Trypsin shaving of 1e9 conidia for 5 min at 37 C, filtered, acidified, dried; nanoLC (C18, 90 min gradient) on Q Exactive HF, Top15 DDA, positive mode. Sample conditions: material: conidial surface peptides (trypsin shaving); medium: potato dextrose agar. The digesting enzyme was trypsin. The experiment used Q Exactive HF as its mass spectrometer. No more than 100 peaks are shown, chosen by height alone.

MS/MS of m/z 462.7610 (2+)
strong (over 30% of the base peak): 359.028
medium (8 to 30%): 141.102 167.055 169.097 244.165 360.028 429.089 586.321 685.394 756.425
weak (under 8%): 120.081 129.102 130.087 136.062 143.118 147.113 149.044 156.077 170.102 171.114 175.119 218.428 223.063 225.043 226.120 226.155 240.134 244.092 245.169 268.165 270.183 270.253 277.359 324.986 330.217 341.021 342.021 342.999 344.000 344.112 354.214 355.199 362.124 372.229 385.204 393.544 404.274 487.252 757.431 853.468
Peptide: APAVVDQPK (confidence 99%)
Modifications: none
Monoisotopic mass: 923.5076 Da
Precursor error: -0.2 ppm
Explained intensity: 38%
Bond coverage: 8 of 8
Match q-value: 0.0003
Order not shown by the fragments: none
Peak identities: 129.102 y(1)-H2O; 130.087 y(1)-NH3; 141.102 a(2); 147.113 y(1); 169.097 b(2); 170.102 b(2) 13C; 226.155 y(2)-H2O; 240.134 b(3); 244.165 y(2); 245.169 y(2) 13C; 268.165 int(PAV); 270.183 int(AVV); 354.214 y(3)-H2O; 355.199 y(3)-NH3; 372.229 y(3); 487.252 y(4); 586.321 y(5); 685.394 y(6); 756.425 y(7); 757.431 y(7) 13C; 853.468 y(8)